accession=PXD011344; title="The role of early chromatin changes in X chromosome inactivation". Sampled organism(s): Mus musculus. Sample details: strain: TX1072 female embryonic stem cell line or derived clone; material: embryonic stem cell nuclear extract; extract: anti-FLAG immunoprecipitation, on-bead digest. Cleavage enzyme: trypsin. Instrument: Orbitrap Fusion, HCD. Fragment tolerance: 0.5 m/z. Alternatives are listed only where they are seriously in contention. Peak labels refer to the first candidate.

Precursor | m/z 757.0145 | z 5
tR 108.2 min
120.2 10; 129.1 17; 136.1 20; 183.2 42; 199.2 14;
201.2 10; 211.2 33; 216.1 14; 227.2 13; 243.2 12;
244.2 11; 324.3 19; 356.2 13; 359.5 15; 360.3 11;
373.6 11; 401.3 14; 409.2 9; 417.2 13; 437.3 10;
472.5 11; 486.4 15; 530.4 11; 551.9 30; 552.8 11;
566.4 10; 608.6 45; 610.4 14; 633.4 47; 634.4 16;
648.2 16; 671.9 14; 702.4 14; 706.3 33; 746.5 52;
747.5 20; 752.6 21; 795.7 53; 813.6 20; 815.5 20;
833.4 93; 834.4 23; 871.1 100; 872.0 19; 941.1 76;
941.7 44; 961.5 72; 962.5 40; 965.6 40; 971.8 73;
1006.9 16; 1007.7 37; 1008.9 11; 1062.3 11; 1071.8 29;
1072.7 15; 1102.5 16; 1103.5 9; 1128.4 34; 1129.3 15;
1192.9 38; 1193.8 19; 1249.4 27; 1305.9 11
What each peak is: 120.2 F immonium; 136.1 Y immonium; 201.2 y3^2; 216.1 a2; 227.2 b2-NH3; 356.2 b3-NH3; 401.3 y3; 417.2 b7^2; 486.4 b4; 551.9 y9^2; 608.6 y10^2; 633.4 b5; 634.4 b5 iso1; 648.2 y17^3; 671.9 y18^3; 746.5 b6; 747.5 b6 iso1; 752.6 y20^3; 795.7 y21^3; 815.5 b7-H2O; 833.4 b7 or y22^3; 871.1 y23^3; 941.1 y25^3; 961.5 b8; 962.5 b8 iso1; 965.6 y8; 971.8 y17^2; 1071.8 y19^2; 1102.5 y9; 1103.5 y9 iso1; 1128.4 y20^2; 1192.9 y21^2; 1249.4 y22^2; 1305.9 y23^2
Putative peptide: SREIFLSQPILLELEAPLKICGDIHGQYTDLLR 0.99
Elemental formula: C171H278N44O50S; Calculated mass: 3780.0284 Da; Precursor mass error: +2.0 ppm; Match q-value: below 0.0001; Protein's organism: Mus musculus; Neutral mass: 3780.036 Da; Stretches of unproven order: S1-I4, P9-I10, P17-D23, G26-D30, L31-R33